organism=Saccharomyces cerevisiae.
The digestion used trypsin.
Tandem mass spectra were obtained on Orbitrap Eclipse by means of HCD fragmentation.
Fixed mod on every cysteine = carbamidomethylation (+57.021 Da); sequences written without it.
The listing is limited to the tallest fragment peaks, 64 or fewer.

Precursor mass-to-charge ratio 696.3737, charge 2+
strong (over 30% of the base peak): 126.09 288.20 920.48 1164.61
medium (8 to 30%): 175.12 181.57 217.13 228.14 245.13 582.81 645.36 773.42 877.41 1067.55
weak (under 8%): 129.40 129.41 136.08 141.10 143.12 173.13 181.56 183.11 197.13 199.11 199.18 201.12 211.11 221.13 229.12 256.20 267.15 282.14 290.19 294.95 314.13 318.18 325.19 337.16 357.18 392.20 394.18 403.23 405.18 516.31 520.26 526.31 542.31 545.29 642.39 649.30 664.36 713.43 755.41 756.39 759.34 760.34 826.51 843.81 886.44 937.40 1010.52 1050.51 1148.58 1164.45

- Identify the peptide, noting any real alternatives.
  GK(ac)PFFQELDIR
Est. probability: 99%

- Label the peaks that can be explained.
  126.09: K(ac)-NH3 immonium; 143.12: K(ac) immonium; 175.12: y1; 201.12: internal-LD-CO; 211.11: b2-NH3; 217.13: internal-PF-CO; 228.14: b2; 229.12: internal-LD; 245.13: internal-PF; 288.20: y2; 325.19: b3; 392.20: internal-PFF; 403.23: y3; 405.18: internal-FQE; 516.31: y4; 520.26: internal-PFFQ; 582.81: y9++; 645.36: y5; 649.30: internal-PFFQE; 755.41: y6-H2O; 756.39: y6-NH3; 773.42: y6; 920.48: y7; 1067.55: y8; 1164.61: y9